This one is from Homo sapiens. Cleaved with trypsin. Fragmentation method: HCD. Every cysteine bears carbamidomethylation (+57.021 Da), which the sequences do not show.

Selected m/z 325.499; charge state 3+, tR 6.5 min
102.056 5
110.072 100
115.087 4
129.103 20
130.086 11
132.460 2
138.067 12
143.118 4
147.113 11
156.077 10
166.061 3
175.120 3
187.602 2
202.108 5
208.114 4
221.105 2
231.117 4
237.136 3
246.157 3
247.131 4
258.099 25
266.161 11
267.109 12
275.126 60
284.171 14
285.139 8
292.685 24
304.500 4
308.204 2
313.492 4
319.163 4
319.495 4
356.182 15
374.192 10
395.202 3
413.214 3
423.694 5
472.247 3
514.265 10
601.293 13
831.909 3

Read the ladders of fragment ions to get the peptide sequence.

Precursor record: m/z 325.499 | charge 3+ | neutral mass 973.475 Da.

The y ions, taken from the C-terminus, build up from water plus a proton (19.018):
y1 147.113: +128.095 = K
y2 284.171: +137.058 = H
y3 413.214: +129.043 = E
y4 514.265: +101.051 = T
y5 601.293: +87.028 = S
Delta (MH+ - last y): 373.19 = an open gap

Series: b; read from: N-terminus; start: a proton (1.007):
b2 275.126: +274.119 = perhaps H + H
b3 374.192: +99.066 = V

Reading, N- to C-terminus: [gap 274.119]VSTEHK (unresolved stretches are given as masses).

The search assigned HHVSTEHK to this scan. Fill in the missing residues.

Gap 274.119 -> HH (274.118)
The peptide's calculated mass is 973.473 Da.

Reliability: confident, 99%
Assignments:
mz,ion
110.072,imm(H)
275.126,b2
129.103,y1-H2O
356.182,b3-H2O
284.171,y2
601.293,y5
138.067,b2^2+
267.109,internal EH
130.086,y1-NH3
147.113,y1
266.161,y2-H2O
514.265,y4
374.192,b3
102.056,imm(E)
319.495,parent-H2O^3+
247.131,a2
231.117,b4^2+
237.136,internal HV
395.202,y3-H2O
413.214,y3
187.602,b3^2+